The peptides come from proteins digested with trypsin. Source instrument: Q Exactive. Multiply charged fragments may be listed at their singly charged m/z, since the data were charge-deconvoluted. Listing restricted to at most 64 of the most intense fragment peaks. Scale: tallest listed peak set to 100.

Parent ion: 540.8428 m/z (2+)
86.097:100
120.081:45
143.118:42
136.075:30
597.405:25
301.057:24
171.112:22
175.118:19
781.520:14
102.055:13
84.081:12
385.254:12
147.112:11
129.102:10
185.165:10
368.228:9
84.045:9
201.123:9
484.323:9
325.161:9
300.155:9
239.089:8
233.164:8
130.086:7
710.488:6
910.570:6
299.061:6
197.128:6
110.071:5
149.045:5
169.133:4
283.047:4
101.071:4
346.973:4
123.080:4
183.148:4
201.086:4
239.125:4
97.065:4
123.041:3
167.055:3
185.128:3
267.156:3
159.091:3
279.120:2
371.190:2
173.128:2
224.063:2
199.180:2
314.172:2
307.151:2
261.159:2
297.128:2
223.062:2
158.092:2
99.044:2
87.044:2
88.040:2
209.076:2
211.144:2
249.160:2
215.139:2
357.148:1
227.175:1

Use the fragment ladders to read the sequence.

The precursor's neutral mass is 1079.671 Da, given m/z 540.8428 and charge 2+.

The y-ion series, read from the C-terminus, with a start of 19.018 (water plus a proton):
y1 175.118: +156.100 = R
y3 385.254: +210.136 = maybe L/I + P; order not shown
y4 484.323: +99.069 = V
y5 597.405: +113.082 = L/I
y6 710.488: +113.083 = L/I
y7 781.520: +71.032 = A
y8 910.570: +129.050 = E
The whole peptide (MH+) lies 170.11 above the last y ion, matching maybe A + V, or G + L/I; order not shown

b ions: N-terminus first, starting mass one proton (1.007):
b2 171.112: +170.105 = maybe A + V, or G + L/I; order not shown
b3 300.155: +129.043 = E
b4 371.190: +71.035 = A

These steps get as far as [170.105 Da]EALLV[210.136 Da]R, leaving the gaps open. Any L could be I.

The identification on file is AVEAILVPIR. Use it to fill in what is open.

170.105 = AV (calculated 170.106)
210.136 = PI (calculated 210.137)
Peptide mass: 1079.670 Da (calculated).

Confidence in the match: confident, 99%
Assigned peaks:
- 86.097: imm. L/I
- 143.118: a2
- 597.405: y5
- 171.112: b2
- 175.118: y1
- 781.520: y7
- 102.055: imm. E
- 385.254: y3
- 368.228: y3-NH3
- 84.045: imm. E-H2O
- 484.323: y4
- 300.155: b3
- 710.488: y6
- 910.570: y8
- 197.128: int. VP
- 169.133: int. VP-CO
- 183.148: int. PI-CO
- 201.086: int. EA
- 185.128: int. AI
- 371.190: b4
- 199.180: int. IL-CO
- 314.172: int. EAI
- 158.092: y1-NH3
- 211.144: int. PI
- 227.175: int. IL